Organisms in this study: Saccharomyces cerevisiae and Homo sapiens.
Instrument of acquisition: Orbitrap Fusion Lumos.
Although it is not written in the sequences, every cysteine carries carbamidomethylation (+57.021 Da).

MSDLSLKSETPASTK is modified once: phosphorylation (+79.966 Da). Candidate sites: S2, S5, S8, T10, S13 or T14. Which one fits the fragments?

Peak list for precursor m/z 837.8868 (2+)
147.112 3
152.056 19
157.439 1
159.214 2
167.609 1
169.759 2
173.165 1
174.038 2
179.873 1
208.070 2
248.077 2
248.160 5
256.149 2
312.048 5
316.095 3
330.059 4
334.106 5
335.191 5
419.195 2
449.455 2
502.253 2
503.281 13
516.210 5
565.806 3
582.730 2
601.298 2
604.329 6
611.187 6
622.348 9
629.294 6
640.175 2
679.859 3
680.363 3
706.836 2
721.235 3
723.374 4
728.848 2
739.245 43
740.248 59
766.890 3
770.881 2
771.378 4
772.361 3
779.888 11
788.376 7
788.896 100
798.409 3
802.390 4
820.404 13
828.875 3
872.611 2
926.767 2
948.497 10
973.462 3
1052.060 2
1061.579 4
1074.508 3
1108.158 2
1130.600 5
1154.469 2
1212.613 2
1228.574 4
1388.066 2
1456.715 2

When tested against b3 at 334.106, y13^2 at 728.848 and y11 at 1228.574, the placement at S5 holds and the placement at S2 does not. The assignment to S5 agrees with y8 at 820.404, y9 at 948.497 and y10 at 1061.579, while the assignment to S8 does not. A modification at S5 accounts for y6 at 604.329, y8 at 820.404 and y9 at 948.497, whereas one at T10 does not. The modification is placed on S5, which gives MSDLS[Phospho]LKSETPASTK.

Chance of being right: 99%
Peak identities:
147.112 → y1
248.160 → y2
316.095 → b3-H2O
334.106 → b3
335.191 → y3
503.281 → y5
516.210 → b5-H3PO4
565.806 → y11-H3PO4^2
604.329 → y6
622.348 → y12-H3PO4^2
629.294 → b6-H3PO4
679.859 → y13-H3PO4^2
680.363 → y13-H3PO4^2 13C
723.374 → y14-H3PO4^2
728.848 → y13^2
772.361 → y14^2
788.896 → p-H3PO4^2
802.390 → y8-H2O
820.404 → y8
828.875 → p-H2O^2
948.497 → y9
973.462 → b9-H3PO4
1061.579 → y10
1074.508 → b10-H3PO4
1130.600 → y11-H3PO4
1154.469 → b10-H2O
1228.574 → y11